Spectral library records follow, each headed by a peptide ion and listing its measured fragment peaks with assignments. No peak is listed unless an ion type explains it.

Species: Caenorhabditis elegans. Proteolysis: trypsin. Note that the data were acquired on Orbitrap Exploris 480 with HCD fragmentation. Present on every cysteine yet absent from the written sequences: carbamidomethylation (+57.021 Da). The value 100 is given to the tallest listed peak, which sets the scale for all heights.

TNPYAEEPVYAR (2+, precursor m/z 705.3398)
136.08  7.2 = Y immonium
175.12  7.1 = y1+
188.10  3.3 = a2+
198.09  2.4 = b2-H2O+
199.07  6.6 = b2-NH3+
216.10  38.6 = b2+
233.13  60.7 = int(PY-CO)
235.11  2.5 = int(YA)
246.15  6.2 = y2+
259.09  2.1 = int(EE)
261.12  35.6 = int(PY)
313.15  4.3 = b3+
330.13  2.3 = int(AEE)
332.16  19.6 = int(PYA)
364.15  2.2 = int(YAE)
375.17  1.9 = int(NPY)
409.22  5.3 = y3+
459.19  7.8 = b4-NH3+
461.20  10.4 = int(PYAE)
476.21  2.8 = b4+
493.19  2.8 = int(YAEE)
530.22  3.4 = b5-NH3+
590.24  11.3 = int(PYAEE)
597.79  74.3 = y10++
605.34  60.1 = y5+
696.32  2.2 = p-H2O++
696.82  5.1 = p-NH3++
734.38  29.6 = y6+
845.40  3.6 = y7-H2O+
863.42  47.8 = y7+
916.45  2.2 = y8-H2O+
934.46  100.0 = y8+
1097.52  38.4 = y9+
1194.57  53.7 = y10+
Match confidence: 99%

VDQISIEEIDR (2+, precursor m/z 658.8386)
173.13  9.5 = int(IS-CO)
175.12  14.8 = y1+
183.11  5.2 = int(IS-H2O)
187.11  6.0 = a2+
201.12  9.4 = int(IS)
214.15  4.8 = int(QI-CO)
215.10  10.8 = b2+
215.14  4.0 = int(IE-CO)
242.15  3.3 = int(QI)
243.13  4.7 = int(IE)
244.09  13.3 = int(DQ)
290.14  3.6 = y2+
315.16  4.8 = a3+
343.16  45.7 = b3+
357.17  2.8 = int(DQI)
403.23  5.5 = y3+
456.24  3.6 = b4+
525.27  2.3 = b5-H2O+
532.27  9.1 = y4+
542.78  9.8 = y9-H2O++
661.31  27.0 = y5+
774.39  18.9 = y6+
843.41  2.8 = y7-H2O+
861.43  100.0 = y7+
897.41  4.0 = b8-NH3+
974.51  35.0 = y8+
1102.57  7.7 = y9+
1217.60  8.3 = y10+
Match confidence: 99%

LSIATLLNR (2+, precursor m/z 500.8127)
157.13  13.1 = int(IA-CO)
173.13  57.9 = a2+
175.12  31.2 = y1+
183.11  15.3 = b2-H2O+
185.13  14.6 = int(IA)
187.14  7.8 = int(TL-CO)
197.13  11.9 = int(TL-H2O)
201.12  48.3 = b2+
215.14  8.4 = int(TL)
289.16  9.6 = y2+
296.20  17.9 = b3-H2O+
314.21  10.0 = b3+
391.74  8.2 = y7-H2O++
402.25  20.4 = y3+
515.33  17.1 = y4+
616.37  57.8 = y5+
669.40  13.3 = y6-H2O+
687.41  100.0 = y6+
800.49  71.6 = y7+
887.53  35.1 = y8+
Match confidence: 99%

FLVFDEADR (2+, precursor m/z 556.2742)
120.08  77.1 = F immonium
158.09  2.3 = y1-NH3+
175.12  21.5 = y1+
185.16  6.6 = int(LV-CO)
213.16  3.1 = int(LV)
219.15  9.2 = int(VF-CO)
233.16  98.6 = a2+
247.14  3.6 = int(VF)
261.16  71.6 = b2+
263.10  2.4 = int(FD)
273.12  1.5 = y2-NH3+
290.14  1.8 = y2+
360.23  5.3 = b3+
361.18  5.4 = y3+
362.17  2.1 = int(VFD)
473.20  1.4 = y4-NH3+
490.22  25.1 = y4+
605.25  35.2 = y5+
735.29  2.3 = y6-NH3+
752.32  94.4 = y6+
834.36  1.9 = y7-NH3+
851.39  100.0 = y7+
964.46  11.1 = y8+
Match confidence: 99%